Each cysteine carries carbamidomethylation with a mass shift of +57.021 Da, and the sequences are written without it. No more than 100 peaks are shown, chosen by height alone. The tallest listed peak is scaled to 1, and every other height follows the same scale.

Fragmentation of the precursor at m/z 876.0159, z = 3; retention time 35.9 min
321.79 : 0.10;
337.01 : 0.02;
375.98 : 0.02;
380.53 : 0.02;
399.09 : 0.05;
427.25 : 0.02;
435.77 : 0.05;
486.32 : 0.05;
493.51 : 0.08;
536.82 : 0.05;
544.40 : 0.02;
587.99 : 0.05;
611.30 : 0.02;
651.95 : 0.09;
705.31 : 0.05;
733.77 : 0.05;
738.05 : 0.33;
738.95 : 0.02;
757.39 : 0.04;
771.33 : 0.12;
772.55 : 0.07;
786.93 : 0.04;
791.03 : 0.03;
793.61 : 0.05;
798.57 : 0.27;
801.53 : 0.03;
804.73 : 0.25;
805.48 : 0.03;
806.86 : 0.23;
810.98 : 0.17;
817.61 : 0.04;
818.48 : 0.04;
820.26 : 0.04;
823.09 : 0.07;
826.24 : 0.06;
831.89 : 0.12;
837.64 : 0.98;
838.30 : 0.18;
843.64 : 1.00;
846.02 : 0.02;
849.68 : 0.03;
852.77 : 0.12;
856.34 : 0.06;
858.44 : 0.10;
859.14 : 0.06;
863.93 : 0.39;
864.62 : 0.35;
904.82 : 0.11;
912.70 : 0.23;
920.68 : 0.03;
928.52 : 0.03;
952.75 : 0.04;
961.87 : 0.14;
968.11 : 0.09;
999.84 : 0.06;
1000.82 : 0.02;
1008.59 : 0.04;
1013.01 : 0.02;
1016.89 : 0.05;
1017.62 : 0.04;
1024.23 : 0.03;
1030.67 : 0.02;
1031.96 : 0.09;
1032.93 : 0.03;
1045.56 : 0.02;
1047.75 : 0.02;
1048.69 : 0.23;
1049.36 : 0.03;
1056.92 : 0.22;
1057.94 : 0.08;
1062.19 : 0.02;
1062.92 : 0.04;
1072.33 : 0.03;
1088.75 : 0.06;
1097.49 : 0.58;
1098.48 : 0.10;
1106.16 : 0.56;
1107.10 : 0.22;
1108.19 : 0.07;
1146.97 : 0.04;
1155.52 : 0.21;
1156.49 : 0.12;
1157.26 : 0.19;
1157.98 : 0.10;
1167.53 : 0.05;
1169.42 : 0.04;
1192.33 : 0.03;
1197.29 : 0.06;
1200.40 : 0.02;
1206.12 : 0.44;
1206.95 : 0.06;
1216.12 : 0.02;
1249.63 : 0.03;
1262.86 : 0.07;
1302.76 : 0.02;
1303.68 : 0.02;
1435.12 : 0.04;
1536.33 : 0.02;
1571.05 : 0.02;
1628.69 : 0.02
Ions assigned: 321.79 -> y6(2+), 486.32 -> y5, 651.95 -> y12(2+), 705.31 -> b6, 738.05 -> y14(2+), 757.39 -> y7, 804.73 -> y21(3+), 838.30 -> y22(3+), 843.64 -> prec-H3PO4(3+), 904.82 -> y16(2+), 912.70 -> y17-H3PO4(2+), 961.87 -> y17(2+), 1056.92 -> y19-H3PO4(2+), 1106.16 -> y19(2+), 1155.52 -> y20(2+), 1157.26 -> y21-H3PO4(2+), 1192.33 -> b10-NH3, 1206.12 -> y21(2+), 1302.76 -> y12, 1303.68 -> y12+i
Assignment: NTTVCEIS[Phospho]S[Phospho]GDETSDIDRPGGQK
Match confidence: 98%
Modifications: phosphorylation on S8 and phosphorylation on S9; Elemental formula: C97H162N30O49P2S; Intensity explained: 39%; From protein: Germ cell nuclear acidic protein (Gcna, A0A1D9BZF0); Species: Mus musculus; Precursor neutral mass: 2625.026 Da

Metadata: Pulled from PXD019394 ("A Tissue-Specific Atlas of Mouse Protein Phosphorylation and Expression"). This sample is of Mus musculus origin. The protein sample was treated with trypsin for digestion. Spectra were recorded on LTQ Orbitrap using CID fragmentation. Fragment tolerance: 0.5 m/z.